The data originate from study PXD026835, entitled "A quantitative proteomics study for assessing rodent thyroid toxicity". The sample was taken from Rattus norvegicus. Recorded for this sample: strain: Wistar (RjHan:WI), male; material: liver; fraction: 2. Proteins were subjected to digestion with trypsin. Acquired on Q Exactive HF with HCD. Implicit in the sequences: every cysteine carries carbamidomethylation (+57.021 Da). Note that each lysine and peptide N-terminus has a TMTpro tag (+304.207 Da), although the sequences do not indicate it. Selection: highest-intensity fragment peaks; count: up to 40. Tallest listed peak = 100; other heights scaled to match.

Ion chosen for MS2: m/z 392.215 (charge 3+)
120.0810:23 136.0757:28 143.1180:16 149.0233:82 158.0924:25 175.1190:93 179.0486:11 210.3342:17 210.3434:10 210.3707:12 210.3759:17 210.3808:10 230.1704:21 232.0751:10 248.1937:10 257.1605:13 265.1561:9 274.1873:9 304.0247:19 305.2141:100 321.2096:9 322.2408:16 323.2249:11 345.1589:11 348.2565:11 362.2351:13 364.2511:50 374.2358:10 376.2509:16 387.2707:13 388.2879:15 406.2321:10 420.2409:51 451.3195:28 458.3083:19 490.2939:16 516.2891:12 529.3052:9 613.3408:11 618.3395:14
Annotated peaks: 175.1190 -> y1; 274.1873 -> y2; 387.2707 -> y3; 458.3083 -> y4; 618.3395 -> y5; 420.2409 -> b1; 158.0924 -> y1-NH3; 257.1605 -> y2-NH3; 529.3052 -> a2; 345.1589 -> internal CAL; 305.2141 -> tag ion
Putative peptide: DHCALVR - almost certain
Modified residues: only the fixed ones | Calculated monoisotopic mass: 1173.6249 Da | Intensity explained: 41% | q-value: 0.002 | Precursor neutral mass: 1173.623 Da | Order not shown by the fragments: none